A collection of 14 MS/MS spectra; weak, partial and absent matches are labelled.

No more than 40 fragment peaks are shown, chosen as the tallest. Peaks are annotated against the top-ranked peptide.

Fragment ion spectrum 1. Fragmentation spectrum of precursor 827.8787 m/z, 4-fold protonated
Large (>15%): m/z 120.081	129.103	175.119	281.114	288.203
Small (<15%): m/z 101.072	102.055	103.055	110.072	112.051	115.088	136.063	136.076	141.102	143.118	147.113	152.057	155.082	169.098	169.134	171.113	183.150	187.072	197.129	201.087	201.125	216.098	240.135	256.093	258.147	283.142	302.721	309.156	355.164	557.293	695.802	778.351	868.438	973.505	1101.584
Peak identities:
- y1 +R, 175.119
- y2 +L, 288.203
- y8, 973.505
- y9 +K, 1101.584
- y15(2+), 868.438
- b2 +EG, 187.072
- b3-98, 256.093
- b4-98, 355.164
- a1, 102.055
- int PA-28, 141.102
- int PA, 169.098
- int VP-28, 169.134
- int VP, 197.129
- int IS, 201.125
- int PAN, 283.142
- imm. F, 120.081
- imm. Y, 136.076
Best match: EGS(ph)VPANINGEM(ox)YISDGDFIKDIEVNDLR selected as M+2
Assignment confidence: toss-up
Competing matches: EGSVPANINGEM(ox)Y(ph)ISDGDFIKDIEVNDLR selected as M+2 (long shot); EGS(ph)VPANIN(deam)GEM(ox)YISDGDFIKDIEVNDLR selected as M+1 (long shot); EGSVPANINGEM(ox)YIS(ph)DGDFIKDIEVNDLR selected as M+2 (long shot)

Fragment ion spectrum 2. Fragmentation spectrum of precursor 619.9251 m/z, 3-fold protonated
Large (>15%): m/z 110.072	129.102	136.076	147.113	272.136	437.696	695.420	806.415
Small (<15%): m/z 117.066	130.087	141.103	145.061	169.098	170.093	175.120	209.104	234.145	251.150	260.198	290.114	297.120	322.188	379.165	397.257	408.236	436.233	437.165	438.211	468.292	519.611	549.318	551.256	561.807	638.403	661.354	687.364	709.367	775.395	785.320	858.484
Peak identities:
- y1 +K, 147.113
- y2 +L, 260.198
- y3 +H, 397.257
- y4 +A, 468.292
- y6 +GI, 638.403
- y7 +G, 695.420
- y8 +Y, 858.484
- b2 +SG, 145.061
- y1-18, 129.102
- y1-17, 130.087
- a2, 117.066
- int AH, 209.104
- int HL, 251.150
- int IAH, 322.188
- imm. H, 110.072
- imm. Y, 136.076
Best match: SGTS(ph)YGAGS(ph)AYGGIAHLK selected as M+1
Assignment confidence: long shot
Competing matches: SGT(ph)S(ph)YGAGSAYGGIAHLK selected as M+1 (long shot); SGTS(ph)Y(ph)GAGSAYGGIAHLK selected as M+1 (long shot); SGT(ph)SYGAGS(ph)AYGGIAHLK selected as M+1 (long shot)
Localization is not certain.

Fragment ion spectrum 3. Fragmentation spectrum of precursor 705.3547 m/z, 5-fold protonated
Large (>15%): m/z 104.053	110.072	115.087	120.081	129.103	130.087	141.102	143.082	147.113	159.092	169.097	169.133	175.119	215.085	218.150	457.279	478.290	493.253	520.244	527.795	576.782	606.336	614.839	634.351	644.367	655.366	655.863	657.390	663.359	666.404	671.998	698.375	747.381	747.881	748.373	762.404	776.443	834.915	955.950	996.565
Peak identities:
- y1 +K, 147.113
- y2 +A, 218.150
- y5 +PAA, 457.279
- y9, 996.565
- y14(2+), 698.375
- y16(2+) +GA, 762.404
- b2 +AA, 143.082
- b6, 493.253
- b7 +I, 606.336
- b8 +G, 663.359
- b9 +L, 776.443
- y1-18, 129.103
- y1-17, 130.087
- a2, 115.087
- imm. H, 110.072
- imm. W, 159.092
Best match: AAAAAHIGLPATSTWGTGS(ph)PVGAPASGSPWKQPAAAK selected as M+2
Assignment confidence: long shot
Competing matches: AAAAAHIGLPATS(ph)TWGTGSPVGAPASGSPWKQPAAAK selected as M+2 (long shot); AAAAAHIGLPAT(ph)STWGTGSPVGAPASGSPWKQPAAAK selected as M+2 (long shot); AAAAAHIGLPATST(ph)WGTGSPVGAPASGSPWKQPAAAK selected as M+2 (long shot)
Localization is not certain.

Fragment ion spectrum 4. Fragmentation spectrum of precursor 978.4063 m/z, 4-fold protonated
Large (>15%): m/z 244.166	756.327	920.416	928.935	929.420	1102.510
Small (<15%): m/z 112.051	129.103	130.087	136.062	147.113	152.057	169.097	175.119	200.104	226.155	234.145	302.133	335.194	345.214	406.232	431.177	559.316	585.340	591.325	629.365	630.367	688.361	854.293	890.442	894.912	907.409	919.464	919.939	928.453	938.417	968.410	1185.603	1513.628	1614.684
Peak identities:
- y1 +K, 147.113
- y2 +S, 234.145
- y3 +T, 335.194
- y4 +A, 406.232
- b3 +SDV, 302.133
- b4 +E, 431.177
- y1-18, 129.103
- y1-17, 130.087
- y8-98, 688.361
Best match: SDVEMADASAAQT(ph)PAPESAAQTQQTDDASPAAS(ph)AAATSK selected as M+2
Assignment confidence: long shot
Competing matches: SDVEMADASAAQTPAPESAAQTQQTDDAS(ph)PAAS(ph)AAATSK selected as M+2 (long shot); SDVEMADAS(ph)AAQTPAPESAAQTQQTDDASPAAS(ph)AAATSK selected as M+2 (long shot)
Localization is not certain.

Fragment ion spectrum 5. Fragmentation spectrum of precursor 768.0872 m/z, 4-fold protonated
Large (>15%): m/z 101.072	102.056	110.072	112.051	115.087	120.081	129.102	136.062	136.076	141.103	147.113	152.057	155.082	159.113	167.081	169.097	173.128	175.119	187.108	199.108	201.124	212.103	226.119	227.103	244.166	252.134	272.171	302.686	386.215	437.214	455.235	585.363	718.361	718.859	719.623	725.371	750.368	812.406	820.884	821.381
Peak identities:
- y1 +R, 175.119
- y4 +PGG, 386.215
- y5-98, 455.235
- y8-98, 725.371
- y9-98, 812.406
- int GGP, 212.103
- int PGA, 226.119
- int PPG, 252.134
- int PPGAGG, 437.214
- imm. Q, 101.072
- imm. H, 110.072
- imm. Y, 136.076
Best match: M(ox)SADHYHGIATPAPPGAGGPQQSGNVS(ph)PGGR selected as M+2
Assignment confidence: toss-up

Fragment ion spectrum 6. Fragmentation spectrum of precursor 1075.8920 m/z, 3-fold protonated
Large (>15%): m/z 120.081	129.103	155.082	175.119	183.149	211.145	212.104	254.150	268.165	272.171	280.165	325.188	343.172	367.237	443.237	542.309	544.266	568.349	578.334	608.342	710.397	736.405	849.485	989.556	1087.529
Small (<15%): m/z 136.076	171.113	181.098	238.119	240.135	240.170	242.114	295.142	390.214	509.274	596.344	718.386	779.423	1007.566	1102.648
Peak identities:
- y1 +R, 175.119
- y2 +P, 272.171
- y4 +GN, 443.237
- y5 +V, 542.309
- y7 +PA, 710.397
- y10 +PLS(ph), 1087.529
- y10(2+), 544.266
- b2 +VA, 171.113
- y8-98, 779.423
- y8-98(2+), 390.214
- y10-98, 989.556
- y11-98, 1102.648
- b3-98, 254.150
- b6-98, 578.334
- b8-98, 736.405
- b9-98, 849.485
- int PG, 155.082
- int LP-28, 183.149
- int LP, 211.145
- int PN, 212.104
- int SPG, 242.114
- int PGI, 268.165
- int PNI, 325.188
- int PGIV, 367.237
- int PGSPGI, 509.274
- int PNISAL, 596.344
Best match: VAT(ph)PNISALPLSPGSPGIVTAIPLS(ph)PAVGNPR selected as M+2
Assignment confidence: long shot
Competing matches: VATPNISALPLS(ph)PGSPGIVTAIPLS(ph)PAVGNPR selected as M+2 (long shot); VATPNIS(ph)ALPLSPGSPGIVTAIPLS(ph)PAVGNPR selected as M+2 (long shot); VATPNISALPLSPGS(ph)PGIVTAIPLS(ph)PAVGNPR selected as M+2 (long shot)
Localization is not certain.

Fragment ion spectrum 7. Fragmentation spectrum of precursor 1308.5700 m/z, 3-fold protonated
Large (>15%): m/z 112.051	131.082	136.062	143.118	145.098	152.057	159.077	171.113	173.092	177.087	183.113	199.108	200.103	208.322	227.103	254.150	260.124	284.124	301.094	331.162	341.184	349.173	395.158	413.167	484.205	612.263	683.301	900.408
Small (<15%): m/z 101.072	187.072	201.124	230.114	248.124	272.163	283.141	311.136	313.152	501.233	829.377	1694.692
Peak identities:
- y2 +SA, 177.087
- y3 +A, 248.124
- y4 +T, 349.173
- b2 +VA, 171.113
- b15, 1694.692
- y2-18, 159.077
- y3-18, 230.114
- y4-18, 331.162
- a2, 143.118
- int AGA, 200.103
- int AVT-18, 254.150
- int GTT, 260.124
- int AVT, 272.163
- int PEG, 284.124
- int PTN, 313.152
- int PDK, 341.184
- int EPEG, 413.167
- int PEGEA, 484.205
- int PEGEAQ, 612.263
- imm. Q, 101.072
Best match: VAIDS(ph)PDKTDEEANEPEGEAQAPTNGTTEQAGAAVTASA selected as M+1
Assignment confidence: toss-up

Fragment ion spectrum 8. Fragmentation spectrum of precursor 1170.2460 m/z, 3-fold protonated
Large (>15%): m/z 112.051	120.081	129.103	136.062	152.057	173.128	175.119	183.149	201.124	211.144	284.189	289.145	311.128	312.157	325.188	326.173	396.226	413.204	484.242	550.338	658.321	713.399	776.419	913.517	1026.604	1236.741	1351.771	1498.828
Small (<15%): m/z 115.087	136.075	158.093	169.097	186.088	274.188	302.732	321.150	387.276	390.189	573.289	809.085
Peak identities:
- y1 +R, 175.119
- y2 +V, 274.188
- y3 +L, 387.276
- y4 +Y, 550.338
- y5 +Y, 713.399
- y7 +SI, 913.517
- y8 +I, 1026.604
- y10 +PL, 1236.741
- y11 +D, 1351.771
- y12 +F, 1498.828
- b6, 573.289
- y1-17, 158.093
- b3-18, 312.157
- b4-18, 413.204
- b5-18, 484.242
- int LS-28, 173.128
- int PL-28, 183.149
- int NA, 186.088
- int LS, 201.124
- int PL, 211.144
- int PLN, 325.188
- int DPL, 326.173
- int PLNA, 396.226
- int PLNAFD, 658.321
- imm. F, 120.081
- imm. Y, 136.075
Best match: DTLTAASS(ph)EGLSLGDDPLNAFDPLISIYYLVR selected as M+2
Assignment confidence: long shot
Competing matches: DTLTAAS(ph)SEGLSLGDDPLNAFDPLISIYYLVR selected as M+2 (long shot); DTLTAASSEGLS(ph)LGDDPLNAFDPLISIYYLVR selected as M+2 (long shot)
Localization is not certain.

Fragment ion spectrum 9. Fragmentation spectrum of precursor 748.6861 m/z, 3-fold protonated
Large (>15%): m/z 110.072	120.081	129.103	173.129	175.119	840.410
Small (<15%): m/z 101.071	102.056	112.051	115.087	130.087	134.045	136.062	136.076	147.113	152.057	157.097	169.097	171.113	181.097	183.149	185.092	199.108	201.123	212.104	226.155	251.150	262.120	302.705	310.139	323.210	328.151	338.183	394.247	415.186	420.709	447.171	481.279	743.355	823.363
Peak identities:
- y1 +D, 134.045
- y4 +PTD, 447.171
- y7 +PKA, 743.355
- y8 +P, 840.410
- y8(2+), 420.709
- b2 +TV, 201.123
- a2, 173.129
- int SP-28, 157.097
- int AP, 169.097
- int PT-28, 171.113
- int PT-18, 181.097
- int SP, 185.092
- int PT, 199.108
- int PK, 226.155
- int FN, 262.120
- int PTE-18, 310.139
- int PPK, 323.210
- int PTE, 328.151
- int PPKA, 394.247
- imm. E, 102.056
- imm. F, 120.081
Best match: TVPTESFFNFFSPPKAPTDD
Assignment confidence: very likely
Stretches of unproven order: T1-V2, P3-S12, P14-A16, P17-D19

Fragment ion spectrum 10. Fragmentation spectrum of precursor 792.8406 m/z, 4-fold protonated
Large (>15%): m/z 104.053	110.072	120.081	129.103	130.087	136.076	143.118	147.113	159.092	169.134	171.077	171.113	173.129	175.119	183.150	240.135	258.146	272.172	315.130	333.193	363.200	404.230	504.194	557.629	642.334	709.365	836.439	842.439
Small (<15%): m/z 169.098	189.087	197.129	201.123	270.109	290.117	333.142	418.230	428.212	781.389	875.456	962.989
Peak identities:
- y1 +K, 147.113
- y2 +W, 333.193
- y3 +A, 404.230
- y6 +DYV, 781.389
- b3 +TGM, 290.117
- y1-18, 129.103
- y1-17, 130.087
- b5-98, 504.194
- int GL-28, 143.118
- int ST-18, 171.077
- int GL, 171.113
- int SL-28, 173.129
- int ST, 189.087
- int SL, 201.123
- int GLS-18, 240.135
- int GLS, 258.146
- int PGD, 270.109
- imm. M, 104.053
- imm. H, 110.072
- imm. F, 120.081
- imm. Y, 136.076
- imm. W, 159.092
Best match: TGMMT(ph)PGDFASLQESHEGLSTEDYVAWK selected as M+1
Assignment confidence: long shot
Competing matches: TGMMTPGDFASLQESHEGLS(ph)TEDYVAWK selected as M+1 (long shot); TGMMTPGDFAS(ph)LQESHEGLSTEDYVAWK selected as M+1 (long shot); TGMMTPGDFASLQES(ph)HEGLSTEDYVAWK selected as M+1 (long shot)
Localization is not certain.

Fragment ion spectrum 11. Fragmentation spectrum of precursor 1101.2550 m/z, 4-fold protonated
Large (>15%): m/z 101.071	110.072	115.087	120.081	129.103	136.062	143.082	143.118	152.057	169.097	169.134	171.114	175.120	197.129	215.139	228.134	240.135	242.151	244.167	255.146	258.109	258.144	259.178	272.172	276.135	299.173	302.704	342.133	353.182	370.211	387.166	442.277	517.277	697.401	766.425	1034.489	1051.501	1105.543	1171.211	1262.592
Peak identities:
- y1 +R, 175.120
- y4 +PAV, 442.277
- y20(2+), 1105.543
- b3-18, 353.182
- a2, 215.139
- int GAI, 242.151
- int GGAI, 299.173
- int QLQ, 370.211
- imm. Q, 101.071
- imm. H, 110.072
- imm. F, 120.081
Best match: ELQEQLQMGGAIHETS(ph)GSQSPVTN(deam)GGFNLEHELETEPAVR selected as M+1
Assignment confidence: long shot
Competing matches: ELQEQLQMGGAIHETS(ph)GSQSPVTNGGFN(deam)LEHELETEPAVR selected as M+1 (long shot)

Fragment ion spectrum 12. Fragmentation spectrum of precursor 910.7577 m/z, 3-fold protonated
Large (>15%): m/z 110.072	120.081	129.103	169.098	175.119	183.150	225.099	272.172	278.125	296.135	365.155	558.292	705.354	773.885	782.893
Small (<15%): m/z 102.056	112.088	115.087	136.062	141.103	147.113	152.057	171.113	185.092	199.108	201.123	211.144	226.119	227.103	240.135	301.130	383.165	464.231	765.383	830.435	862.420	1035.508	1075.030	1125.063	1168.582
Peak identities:
- y1 +R, 175.119
- y9, 862.420
- y11(2+) +PR, 558.292
- b3 +SAH, 296.135
- b4 +S, 383.165
- y14-98(2+), 705.354
- y15-98(2+), 773.885
- y21-98(2+), 1075.030
- b3-18, 278.125
- b4-18, 365.155
- b5-18, 464.231
- int SL, 201.123
- int HS, 225.099
- int PQ, 226.119
- imm. H, 110.072
- imm. R-17, 112.088
- imm. F, 120.081
Best match: SAHSVSSLLSDHPQS(ph)PRPGQFSGGGR selected as M+2
Assignment confidence: very likely
Stretches of unproven order: S1-H3, V5-S15, P16-R17, P18-G25

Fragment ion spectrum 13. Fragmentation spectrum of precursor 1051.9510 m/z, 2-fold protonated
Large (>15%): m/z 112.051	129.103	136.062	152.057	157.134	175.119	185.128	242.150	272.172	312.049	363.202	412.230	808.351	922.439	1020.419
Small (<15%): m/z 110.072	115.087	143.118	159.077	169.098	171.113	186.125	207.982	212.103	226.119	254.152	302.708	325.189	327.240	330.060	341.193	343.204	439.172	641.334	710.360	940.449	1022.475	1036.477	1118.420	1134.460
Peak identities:
- y1 +R, 175.119
- y2 +P, 272.172
- y3 +S(ph), 439.172
- b2 +AI, 185.128
- b3 +G, 242.150
- y3-98, 341.193
- y4-98, 412.230
- y6-98, 641.334
- y9-98, 1020.419
- y10-98, 1134.460
- a2, 157.134
Best match: AIGLTGNGSVNPDS(ph)TQAS(ph)PR selected as M+1
Assignment confidence: toss-up
Competing matches: AIGLTGNGS(ph)VNPDSTQAS(ph)PR selected as M+1 (long shot); AIGLT(ph)GNGSVNPDSTQAS(ph)PR selected as M+1 (long shot)
Localization is not certain.

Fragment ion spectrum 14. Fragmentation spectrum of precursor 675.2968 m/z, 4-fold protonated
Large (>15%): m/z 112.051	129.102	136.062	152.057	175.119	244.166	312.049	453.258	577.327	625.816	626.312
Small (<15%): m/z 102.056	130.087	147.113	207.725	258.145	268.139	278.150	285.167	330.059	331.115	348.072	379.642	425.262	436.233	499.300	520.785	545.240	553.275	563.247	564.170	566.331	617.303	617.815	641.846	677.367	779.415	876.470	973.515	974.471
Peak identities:
- y1 +K, 147.113
- y10(2+), 520.785
- y11(2+) +I, 577.327
- y12(2+) +E, 641.846
- y13(2+) +A, 677.367
- b2 +QR, 285.167
- b4 +PA, 453.258
- y1-18, 129.102
- y1-17, 130.087
- b2-17, 268.139
- b4-17, 436.233
- a4, 425.262
- imm. E, 102.056
Best match: QRPAPTS(ph)DDS(ph)EAEIAARPNANQAK selected as M+1
Assignment confidence: toss-up
Competing matches: QRPAPT(ph)SDDS(ph)EAEIAARPNANQAK selected as M+1 (long shot); QRPAPT(ph)S(ph)DDSEAEIAARPNANQAK selected as M+1 (long shot)
Localization is not certain.

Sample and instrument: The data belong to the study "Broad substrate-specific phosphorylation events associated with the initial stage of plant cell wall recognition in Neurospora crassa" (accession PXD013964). Sample origin: Neurospora crassa. Cleavage enzyme: trypsin. Instrument = Q Exactive.